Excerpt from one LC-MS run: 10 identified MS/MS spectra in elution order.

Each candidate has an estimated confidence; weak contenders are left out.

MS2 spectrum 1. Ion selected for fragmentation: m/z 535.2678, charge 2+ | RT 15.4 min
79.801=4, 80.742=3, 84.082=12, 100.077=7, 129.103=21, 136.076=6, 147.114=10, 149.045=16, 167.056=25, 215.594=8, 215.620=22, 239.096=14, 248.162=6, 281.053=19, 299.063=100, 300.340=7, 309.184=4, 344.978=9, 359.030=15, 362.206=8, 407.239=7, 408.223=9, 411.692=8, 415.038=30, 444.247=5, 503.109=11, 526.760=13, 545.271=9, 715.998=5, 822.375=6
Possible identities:
- RHNHYNTK 95%
Mods: none
Matched intensity: 24%
Marked peaks:
84.08 → Imm-K-NH3
129.10 → y1-H2O
136.08 → Imm-Y
147.11 → y1
248.16 → y2
362.21 → y3
411.69 → b6²⁺
526.76 → parent-NH3²⁺
545.27 → b4
822.38 → b6

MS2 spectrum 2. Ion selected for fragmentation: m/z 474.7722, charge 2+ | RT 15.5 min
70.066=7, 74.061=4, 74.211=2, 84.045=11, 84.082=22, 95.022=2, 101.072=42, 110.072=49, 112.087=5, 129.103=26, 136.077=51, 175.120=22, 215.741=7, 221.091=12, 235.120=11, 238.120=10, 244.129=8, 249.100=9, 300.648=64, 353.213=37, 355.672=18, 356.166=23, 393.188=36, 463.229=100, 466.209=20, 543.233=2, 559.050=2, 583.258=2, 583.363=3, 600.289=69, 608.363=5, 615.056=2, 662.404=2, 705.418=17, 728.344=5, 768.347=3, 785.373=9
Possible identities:
- KDPHAPKR 90%
Mods: none
Matched intensity: 24%
Marked peaks:
70.07 → Imm-P
84.08 → Imm-K-NH3
110.07 → Imm-H
112.09 → Imm-R-NH3
175.12 → y1
244.13 → b2
353.21 → y6²⁺
608.36 → y5
705.42 → y6

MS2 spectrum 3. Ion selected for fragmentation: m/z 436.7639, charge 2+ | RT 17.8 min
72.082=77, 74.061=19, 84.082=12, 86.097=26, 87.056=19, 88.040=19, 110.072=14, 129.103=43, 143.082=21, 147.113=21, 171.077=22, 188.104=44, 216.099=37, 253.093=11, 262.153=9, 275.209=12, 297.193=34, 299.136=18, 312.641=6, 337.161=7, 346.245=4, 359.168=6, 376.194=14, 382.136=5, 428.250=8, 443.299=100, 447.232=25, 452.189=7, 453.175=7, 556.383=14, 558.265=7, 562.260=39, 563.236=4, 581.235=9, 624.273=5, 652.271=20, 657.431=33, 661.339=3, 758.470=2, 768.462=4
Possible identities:
- NTTIPAKK 99%
Mods: none
Matched intensity: 57%
Marked peaks:
74.06 → Imm-T
84.08 → Imm-K-NH3
86.10 → Imm-L/I
87.06 → a1
129.10 → y1-H2O
147.11 → y1
188.10 → a2
216.10 → b2
275.21 → y2
297.19 → int PAK
299.14 → b3-H2O
346.25 → y3
428.25 → parent-NH3²⁺
443.30 → y4
556.38 → y5
657.43 → y6

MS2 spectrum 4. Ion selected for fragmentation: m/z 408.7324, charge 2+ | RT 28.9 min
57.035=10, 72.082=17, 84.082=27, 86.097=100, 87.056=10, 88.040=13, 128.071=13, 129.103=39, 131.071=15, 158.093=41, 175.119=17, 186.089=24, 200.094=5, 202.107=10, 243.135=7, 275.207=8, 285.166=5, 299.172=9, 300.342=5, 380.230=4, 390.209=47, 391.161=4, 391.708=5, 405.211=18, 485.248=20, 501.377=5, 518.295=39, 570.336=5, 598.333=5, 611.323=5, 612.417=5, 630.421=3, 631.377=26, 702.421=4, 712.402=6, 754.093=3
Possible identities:
- NALLTER 98%
Mods: none
Matched intensity: 50%
Marked peaks:
86.10 → Imm-L/I
87.06 → a1
158.09 → a2
175.12 → y1
186.09 → b2
299.17 → b3
405.21 → y3
518.30 → y4
631.38 → y5
702.42 → y6

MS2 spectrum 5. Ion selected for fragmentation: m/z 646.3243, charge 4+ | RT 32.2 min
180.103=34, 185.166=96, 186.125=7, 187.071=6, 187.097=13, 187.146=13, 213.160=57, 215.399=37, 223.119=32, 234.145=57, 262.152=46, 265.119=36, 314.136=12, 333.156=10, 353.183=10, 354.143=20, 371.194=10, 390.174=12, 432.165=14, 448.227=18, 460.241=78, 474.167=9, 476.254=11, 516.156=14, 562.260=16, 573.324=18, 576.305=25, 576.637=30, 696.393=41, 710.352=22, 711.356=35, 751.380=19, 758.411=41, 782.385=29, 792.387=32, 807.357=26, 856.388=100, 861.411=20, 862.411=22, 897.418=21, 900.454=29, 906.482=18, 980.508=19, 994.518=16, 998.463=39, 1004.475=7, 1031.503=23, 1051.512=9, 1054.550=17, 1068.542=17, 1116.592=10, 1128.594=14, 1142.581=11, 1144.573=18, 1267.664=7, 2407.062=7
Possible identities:
- LM[Oxidation]ELHTDPKEESGKNVNALPESK 90%
Mods: oxidation on M2
Matched intensity: 32%
Marked peaks:
234.15 → y2
314.14 → int TDP
354.14 → int HTD
371.19 → y7-NH3²⁺
390.17 → b3
460.24 → y4
573.32 → y5
576.31 → y16³⁺
576.64 → y16³⁺ M+1
751.38 → y14²⁺
758.41 → y7
792.39 → b7-CH4SO
856.39 → b7

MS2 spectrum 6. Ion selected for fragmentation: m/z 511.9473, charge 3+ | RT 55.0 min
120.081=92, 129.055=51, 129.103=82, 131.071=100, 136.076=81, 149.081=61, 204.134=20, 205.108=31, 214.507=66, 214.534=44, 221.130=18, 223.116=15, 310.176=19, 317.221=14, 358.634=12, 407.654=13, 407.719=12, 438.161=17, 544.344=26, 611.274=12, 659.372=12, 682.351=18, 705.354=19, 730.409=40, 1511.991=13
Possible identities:
- NKYELGVADINLGK 90%
Mods: none
Matched intensity: 33%
Marked peaks:
129.10 → y1-H2O
136.08 → Imm-Y
204.13 → y2
317.22 → y3
544.34 → y5
659.37 → y6
705.35 → b6
730.41 → y7

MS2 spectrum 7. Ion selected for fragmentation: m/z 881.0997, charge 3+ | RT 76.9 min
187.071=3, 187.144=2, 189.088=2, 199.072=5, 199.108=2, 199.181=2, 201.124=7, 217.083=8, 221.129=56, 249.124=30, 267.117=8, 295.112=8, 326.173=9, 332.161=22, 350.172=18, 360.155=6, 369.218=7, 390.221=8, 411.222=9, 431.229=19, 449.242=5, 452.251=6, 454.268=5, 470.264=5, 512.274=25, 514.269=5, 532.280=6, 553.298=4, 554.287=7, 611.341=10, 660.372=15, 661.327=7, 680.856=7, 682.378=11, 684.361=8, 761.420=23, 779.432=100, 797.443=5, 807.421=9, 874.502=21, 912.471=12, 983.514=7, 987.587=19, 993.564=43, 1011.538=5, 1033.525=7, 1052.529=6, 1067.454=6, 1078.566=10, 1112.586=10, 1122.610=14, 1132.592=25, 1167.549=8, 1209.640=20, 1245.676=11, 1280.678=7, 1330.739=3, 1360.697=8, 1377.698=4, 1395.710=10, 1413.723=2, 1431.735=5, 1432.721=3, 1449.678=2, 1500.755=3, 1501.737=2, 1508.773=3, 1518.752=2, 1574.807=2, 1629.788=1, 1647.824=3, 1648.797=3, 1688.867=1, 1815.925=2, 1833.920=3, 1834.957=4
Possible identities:
- M[Oxidation]FTGNEEKNPFDEVIITGLGNATK 90%
Mods: oxidation on M1
Matched intensity: 16%
Marked peaks:
267.12 → a2
295.11 → b2
332.16 → b3-CH4SO
660.37 → y7
761.42 → y8
874.50 → y9
987.59 → y10
1067.45 → b9
1330.74 → y13
Probably co-isolated: TFTVTEKPEVIDASELTPAVTTYK, 3+, precursor 880.79. Ions: b2 249.12, b3 350.17, b4 449.24, y4 512.27, y5 611.34, y6 682.38, y7 779.43, y9 993.56, b9 1033.53, y10 1122.61, b10 1132.59, y11 1209.64, b11 1245.68, y12 1280.68, y13 1395.71, b13 1431.74, b15 1647.82

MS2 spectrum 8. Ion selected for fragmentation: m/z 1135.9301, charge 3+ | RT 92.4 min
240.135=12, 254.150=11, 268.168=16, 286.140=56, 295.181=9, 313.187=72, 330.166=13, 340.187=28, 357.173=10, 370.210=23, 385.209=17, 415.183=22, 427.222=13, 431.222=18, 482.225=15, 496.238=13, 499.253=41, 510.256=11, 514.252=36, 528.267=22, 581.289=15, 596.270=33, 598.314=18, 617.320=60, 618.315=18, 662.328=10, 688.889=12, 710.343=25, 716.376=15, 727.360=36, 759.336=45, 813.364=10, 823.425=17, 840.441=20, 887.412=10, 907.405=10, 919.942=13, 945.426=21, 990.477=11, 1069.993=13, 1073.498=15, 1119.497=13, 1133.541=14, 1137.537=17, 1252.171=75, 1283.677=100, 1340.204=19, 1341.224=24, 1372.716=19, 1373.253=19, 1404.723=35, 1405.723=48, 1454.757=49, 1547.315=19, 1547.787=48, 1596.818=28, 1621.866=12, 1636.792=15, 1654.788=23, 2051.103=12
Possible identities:
- NVVGEVEIPVVFQTPIRNDLIQSVYTNM[Oxidation]SK 90%
Mods: oxidation on M28
Matched intensity: 51%
Marked peaks:
286.14 → int VGE
295.18 → b3-H2O
313.19 → b3
340.19 → int EIP
370.21 → b4
385.21 → int VVGE
415.18 → int GEVE
431.22 → y4-CH4SO
482.23 → b5-NH3
499.25 → b5
581.29 → b6-NH3
596.27 → y5
598.31 → b6
710.34 → b7-NH3
727.36 → b7
759.34 → y6
823.43 → b8-NH3
840.44 → b8
945.43 → y8
1073.50 → y9
1283.68 → y22²⁺
1340.20 → y23²⁺
1404.72 → y24²⁺
1547.32 → y27²⁺
1596.82 → y28²⁺

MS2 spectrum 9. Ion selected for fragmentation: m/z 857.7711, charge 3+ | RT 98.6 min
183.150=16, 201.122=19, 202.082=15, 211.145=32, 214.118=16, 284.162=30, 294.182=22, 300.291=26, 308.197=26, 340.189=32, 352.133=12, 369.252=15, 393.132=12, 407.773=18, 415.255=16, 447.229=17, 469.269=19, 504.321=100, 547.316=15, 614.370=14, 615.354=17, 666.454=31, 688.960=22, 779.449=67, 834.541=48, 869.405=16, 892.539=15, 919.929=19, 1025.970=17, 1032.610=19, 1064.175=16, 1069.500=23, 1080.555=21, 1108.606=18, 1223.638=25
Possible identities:
- ITSILQNVDSNYDTDLFQPIFK 90%
Mods: none
Matched intensity: 37%
Marked peaks:
284.16 → b3-H2O
294.18 → y2
415.26 → b4
504.32 → y4
615.35 → y5-NH3
779.45 → y6
892.54 → y7
1108.61 → y9
1223.64 → y10

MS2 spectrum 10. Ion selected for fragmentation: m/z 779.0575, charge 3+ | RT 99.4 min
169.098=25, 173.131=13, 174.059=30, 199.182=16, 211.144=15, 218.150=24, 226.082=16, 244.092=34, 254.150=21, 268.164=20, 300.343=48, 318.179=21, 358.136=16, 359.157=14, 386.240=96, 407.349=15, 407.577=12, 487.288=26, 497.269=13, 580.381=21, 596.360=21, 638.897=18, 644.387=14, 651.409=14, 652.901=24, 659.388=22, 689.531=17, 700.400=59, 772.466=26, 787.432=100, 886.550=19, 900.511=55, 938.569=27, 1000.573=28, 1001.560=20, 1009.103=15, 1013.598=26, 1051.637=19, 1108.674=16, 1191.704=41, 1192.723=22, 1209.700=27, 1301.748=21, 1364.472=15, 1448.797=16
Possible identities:
- [Acetyl]-MNENLENFSTIDLLNELKR 90%
Mods: acetylation on the N-terminus
Matched intensity: 12%
Marked peaks:
174.06 → b1
659.39 → y5
772.47 → y6
1000.57 → y8
1301.75 → y11
1448.80 → y12

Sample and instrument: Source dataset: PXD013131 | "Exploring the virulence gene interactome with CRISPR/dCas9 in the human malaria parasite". Species sampled: Plasmodium falciparum 3D7. Formaldehyde cross-linked ring-stage parasites, nuclear chromatin sonicated, anti-HA immunoprecipitation of dCas9-3HA, on-bead trypsin/LysC digestion, C18 StageTip desalting; nanoLC-MS/MS data-dependent label-free on Q Exactive HF-X. Recorded for this sample: strain: 3D7. Digestion was done with trypsin. Fragment spectra were generated by HCD and measured on Q Exactive HF-X.